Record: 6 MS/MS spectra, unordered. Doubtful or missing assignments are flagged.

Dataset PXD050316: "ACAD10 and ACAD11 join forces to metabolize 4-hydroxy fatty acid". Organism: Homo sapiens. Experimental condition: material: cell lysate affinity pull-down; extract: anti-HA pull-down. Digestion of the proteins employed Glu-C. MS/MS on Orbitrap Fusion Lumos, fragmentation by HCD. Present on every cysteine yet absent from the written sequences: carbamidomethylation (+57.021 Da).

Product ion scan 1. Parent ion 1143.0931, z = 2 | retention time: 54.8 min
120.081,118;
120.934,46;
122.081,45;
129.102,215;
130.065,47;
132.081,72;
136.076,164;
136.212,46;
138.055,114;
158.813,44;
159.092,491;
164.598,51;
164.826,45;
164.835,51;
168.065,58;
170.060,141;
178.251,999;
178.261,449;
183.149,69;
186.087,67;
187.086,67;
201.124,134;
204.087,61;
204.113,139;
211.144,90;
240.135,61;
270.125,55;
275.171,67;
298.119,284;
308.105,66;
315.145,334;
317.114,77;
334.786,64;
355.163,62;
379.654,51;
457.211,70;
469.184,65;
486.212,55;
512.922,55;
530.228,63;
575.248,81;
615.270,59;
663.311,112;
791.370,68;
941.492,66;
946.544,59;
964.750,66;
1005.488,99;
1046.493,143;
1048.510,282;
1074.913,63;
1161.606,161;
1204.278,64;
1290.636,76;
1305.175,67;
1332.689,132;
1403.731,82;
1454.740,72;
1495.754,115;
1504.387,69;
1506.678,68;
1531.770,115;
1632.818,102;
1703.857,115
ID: LSGQPVATGALELPGPLMAAGALE plus a sodium ion in place of a proton (+21.982 Da), site not determined, probability 40%
Fragment annotation: 1048.510 y11 | 1161.606 y12 +L | 1290.636 y13 +E | 1403.731 y14 +L | 1531.770 y16 +GA | 1632.818 y17 +T | 1703.857 y18 +A | 201.124 b2 +LS | 240.135 b3-H2O

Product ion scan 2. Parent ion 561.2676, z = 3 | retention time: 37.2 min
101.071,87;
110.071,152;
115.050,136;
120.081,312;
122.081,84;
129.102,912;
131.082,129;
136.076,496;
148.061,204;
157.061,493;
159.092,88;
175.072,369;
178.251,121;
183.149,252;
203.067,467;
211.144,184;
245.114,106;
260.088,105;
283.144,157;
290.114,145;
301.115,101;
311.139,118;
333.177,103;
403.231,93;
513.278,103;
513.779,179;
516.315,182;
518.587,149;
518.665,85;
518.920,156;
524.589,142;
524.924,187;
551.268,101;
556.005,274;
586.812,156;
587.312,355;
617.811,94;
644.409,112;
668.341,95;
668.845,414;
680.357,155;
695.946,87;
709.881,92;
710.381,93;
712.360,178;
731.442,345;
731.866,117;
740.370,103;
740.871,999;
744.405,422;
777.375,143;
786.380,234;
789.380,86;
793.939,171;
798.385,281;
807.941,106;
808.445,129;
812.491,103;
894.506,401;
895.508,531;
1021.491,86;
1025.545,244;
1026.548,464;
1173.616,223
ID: SDGSYFMYSKLRVE, probability 99%
Elemental formula: C75H112N18O24S | Calculated mass: 1680.7818 Da | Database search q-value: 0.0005 | Order not fixed by the main ion series: S1-D2, R12-V13
Fragment annotation: 148.061 y1 +E | 403.231 y3 +RV | 516.315 y4 +L | 644.409 y5 +K | 731.442 y6 +S | 894.506 y7 +Y | 1025.545 y8 +M | 513.278 y8²⁺ | 586.812 y9²⁺ +F | 668.341 y10²⁺ +Y | 740.370 y12²⁺ +GS | 203.067 b2 +SD | 260.088 b3 +G | 175.072 a2 | 120.081 Imm-F | 136.076 Imm-Y

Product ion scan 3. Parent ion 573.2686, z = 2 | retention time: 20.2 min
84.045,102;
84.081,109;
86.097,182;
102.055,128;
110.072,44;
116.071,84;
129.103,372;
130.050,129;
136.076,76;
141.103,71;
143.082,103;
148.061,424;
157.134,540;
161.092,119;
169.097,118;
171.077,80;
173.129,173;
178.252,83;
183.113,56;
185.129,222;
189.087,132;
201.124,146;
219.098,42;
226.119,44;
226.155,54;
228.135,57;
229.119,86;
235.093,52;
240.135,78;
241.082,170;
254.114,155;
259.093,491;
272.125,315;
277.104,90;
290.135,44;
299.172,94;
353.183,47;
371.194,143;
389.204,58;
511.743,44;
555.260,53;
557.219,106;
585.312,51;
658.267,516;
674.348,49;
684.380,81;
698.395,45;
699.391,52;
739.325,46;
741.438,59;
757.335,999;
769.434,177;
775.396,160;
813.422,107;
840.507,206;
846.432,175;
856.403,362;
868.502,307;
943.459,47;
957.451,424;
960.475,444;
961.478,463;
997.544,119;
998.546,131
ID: STTVVTTQSAE with a sodium ion in place of a proton (+21.982 Da); the site is not settled, probability 90%
Fragment annotation: 241.082 y2 +AE[Cation:Na] | 557.219 y5 +TQS | 658.267 y6 +T | 757.335 y7 +V | 856.403 y8 +V | 957.451 y9 +T | 189.087 b2 +ST | 290.135 b3 +T | 389.204 b4 +V | 739.325 y7-H2O | 171.077 b2-H2O | 272.125 b3-H2O | 371.194 b4-H2O | 161.092 a2 | 84.045 Imm-Q-NH3

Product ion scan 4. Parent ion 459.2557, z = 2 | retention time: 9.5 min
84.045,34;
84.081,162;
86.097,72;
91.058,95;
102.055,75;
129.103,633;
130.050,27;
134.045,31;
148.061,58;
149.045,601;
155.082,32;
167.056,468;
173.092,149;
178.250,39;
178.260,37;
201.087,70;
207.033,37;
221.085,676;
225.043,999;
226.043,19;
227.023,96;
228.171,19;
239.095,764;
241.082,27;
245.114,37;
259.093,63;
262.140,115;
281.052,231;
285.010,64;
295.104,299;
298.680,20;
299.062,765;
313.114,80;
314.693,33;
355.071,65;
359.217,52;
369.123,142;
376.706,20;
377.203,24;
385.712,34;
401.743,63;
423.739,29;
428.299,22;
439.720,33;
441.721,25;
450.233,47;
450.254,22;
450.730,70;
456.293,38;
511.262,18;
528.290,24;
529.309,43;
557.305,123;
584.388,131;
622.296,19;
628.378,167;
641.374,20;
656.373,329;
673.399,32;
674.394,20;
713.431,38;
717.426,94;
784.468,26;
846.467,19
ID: AETRVVKD, probability 80%
Fragment annotation: 134.045 y1 +D | 262.140 y2 +K | 717.426 y6 | 359.217 y6²⁺ | 846.467 y7 +E | 423.739 y7²⁺ | 201.087 b2 +AE | 557.305 b5 +TRV | 656.373 b6 +V | 784.468 b7 +K | 245.114 y2-NH3 | 173.092 a2 | 529.309 a5 | 628.378 a6 | 450.254 precursor-H2O²⁺ | 84.045 Imm-E-H2O | 84.081 Imm-K-NH3 | 102.055 Imm-E

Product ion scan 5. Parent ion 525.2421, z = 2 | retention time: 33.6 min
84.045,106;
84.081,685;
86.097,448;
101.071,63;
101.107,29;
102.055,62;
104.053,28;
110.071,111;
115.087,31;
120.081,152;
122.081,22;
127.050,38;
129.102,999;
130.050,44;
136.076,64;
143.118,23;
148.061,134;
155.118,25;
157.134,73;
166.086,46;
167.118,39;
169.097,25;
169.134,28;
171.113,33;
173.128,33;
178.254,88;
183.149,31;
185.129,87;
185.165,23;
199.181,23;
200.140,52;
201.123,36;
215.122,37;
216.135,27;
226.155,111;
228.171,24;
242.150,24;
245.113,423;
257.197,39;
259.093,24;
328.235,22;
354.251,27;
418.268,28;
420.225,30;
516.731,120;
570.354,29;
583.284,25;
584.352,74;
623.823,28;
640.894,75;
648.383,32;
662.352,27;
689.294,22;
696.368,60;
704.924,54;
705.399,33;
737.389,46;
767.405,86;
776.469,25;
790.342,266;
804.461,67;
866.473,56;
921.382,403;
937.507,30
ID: unknown

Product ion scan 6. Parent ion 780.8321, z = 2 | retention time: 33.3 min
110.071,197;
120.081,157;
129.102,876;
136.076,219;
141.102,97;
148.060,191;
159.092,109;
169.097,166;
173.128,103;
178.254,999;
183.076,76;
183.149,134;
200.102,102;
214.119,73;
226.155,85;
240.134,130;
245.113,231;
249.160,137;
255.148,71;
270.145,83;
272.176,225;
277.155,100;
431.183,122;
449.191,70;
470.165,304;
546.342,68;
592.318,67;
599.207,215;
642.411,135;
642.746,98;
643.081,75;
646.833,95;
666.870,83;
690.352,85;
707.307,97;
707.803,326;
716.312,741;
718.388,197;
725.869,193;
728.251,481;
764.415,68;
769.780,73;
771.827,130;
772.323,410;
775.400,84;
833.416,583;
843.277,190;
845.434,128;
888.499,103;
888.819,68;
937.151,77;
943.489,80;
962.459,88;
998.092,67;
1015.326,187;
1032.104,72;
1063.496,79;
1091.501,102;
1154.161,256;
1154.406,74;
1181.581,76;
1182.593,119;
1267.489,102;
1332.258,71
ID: unassigned